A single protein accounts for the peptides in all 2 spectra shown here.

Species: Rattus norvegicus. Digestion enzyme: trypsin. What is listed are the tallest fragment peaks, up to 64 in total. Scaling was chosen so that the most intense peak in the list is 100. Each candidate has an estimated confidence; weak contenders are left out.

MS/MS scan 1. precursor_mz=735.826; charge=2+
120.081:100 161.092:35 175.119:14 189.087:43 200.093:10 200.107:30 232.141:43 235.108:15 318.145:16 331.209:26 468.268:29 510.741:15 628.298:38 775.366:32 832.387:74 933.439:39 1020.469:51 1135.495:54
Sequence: TSFDSTGFC[+57.0215]HVGR (confidence 99%)
What each peak is: F immonium (120.081), a2 (161.092), y1 (175.119), b2 (189.087), y2 (232.141), SF internal (235.108), b3-H2O (318.145), y3 (331.209), y4 (468.268), y9 2+ (510.741), y5 (628.298), y6 (775.366), y7 (832.387), y8 (933.439), y9 (1020.469), y10 (1135.495)

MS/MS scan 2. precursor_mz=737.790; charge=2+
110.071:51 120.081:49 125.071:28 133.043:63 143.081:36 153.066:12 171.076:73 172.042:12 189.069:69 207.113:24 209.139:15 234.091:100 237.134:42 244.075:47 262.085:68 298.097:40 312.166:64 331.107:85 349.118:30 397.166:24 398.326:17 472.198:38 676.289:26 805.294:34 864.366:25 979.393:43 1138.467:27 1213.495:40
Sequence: C[+57.0215]TSFDSTGFC[+57.0215]HVG (confidence 99%)
What each peak is: H immonium (110.071), F immonium (120.081), a1 (133.043), HV-CO internal (209.139), a2 (234.091), HV internal (237.134), b2-H2O (244.075), b2 (262.085), C[+57.0215]H internal (298.097), y3 (312.166), b3-H2O (331.107), b3 (349.118), C[+57.0215]HV internal (397.166), y4 (472.198), y6 (676.289), y8 (864.366), y9 (979.393), y11 (1213.495)

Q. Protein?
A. Urinary protein 2 (P81828).

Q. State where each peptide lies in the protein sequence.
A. CTSFDSTGFCHVG (27-39), TSFDSTGFCHVGR (28-40).

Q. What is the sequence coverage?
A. The peptides include 14 of the 101 residues of the protein (14%).